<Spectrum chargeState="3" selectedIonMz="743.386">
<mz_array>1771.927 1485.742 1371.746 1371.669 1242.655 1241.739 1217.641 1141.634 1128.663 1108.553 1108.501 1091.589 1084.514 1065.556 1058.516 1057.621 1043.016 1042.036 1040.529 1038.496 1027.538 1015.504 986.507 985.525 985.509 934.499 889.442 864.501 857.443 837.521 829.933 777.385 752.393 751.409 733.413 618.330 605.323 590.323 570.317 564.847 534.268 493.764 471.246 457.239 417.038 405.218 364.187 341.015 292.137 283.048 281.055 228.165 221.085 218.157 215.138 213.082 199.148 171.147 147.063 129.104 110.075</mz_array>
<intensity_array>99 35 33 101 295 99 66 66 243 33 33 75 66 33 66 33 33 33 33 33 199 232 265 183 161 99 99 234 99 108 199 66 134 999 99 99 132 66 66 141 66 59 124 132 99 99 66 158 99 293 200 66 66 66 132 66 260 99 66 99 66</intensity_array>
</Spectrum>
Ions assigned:
- 751.409: y7
- 1242.655: y11
- 986.507: b9
- 199.148: b2
- 864.501: y8
- 1015.504: y18^2
- 829.933: y15^2
- 1027.538: y9
- 471.246: int(VEEL)
- 1371.669: y12
- 129.104: y1-H2O
- 171.147: a2
- 733.413: y7-H2O
- 1771.927: y16
- 534.268: int(PGHLE)
- 570.317: b5
Candidate: VVEELSSLETNYLPGHLEAK [probable, 90%]
Bond coverage: 8 of 19
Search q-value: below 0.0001
Residues the ladder does not order: S6-L8, T10-N11, P14-K20

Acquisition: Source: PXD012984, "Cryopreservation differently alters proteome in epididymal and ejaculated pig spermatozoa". The material is from Sus scrofa domesticus. Experimental condition: material: spermatozoa. For digestion, trypsin was used. Data were collected on TripleTOF 5600.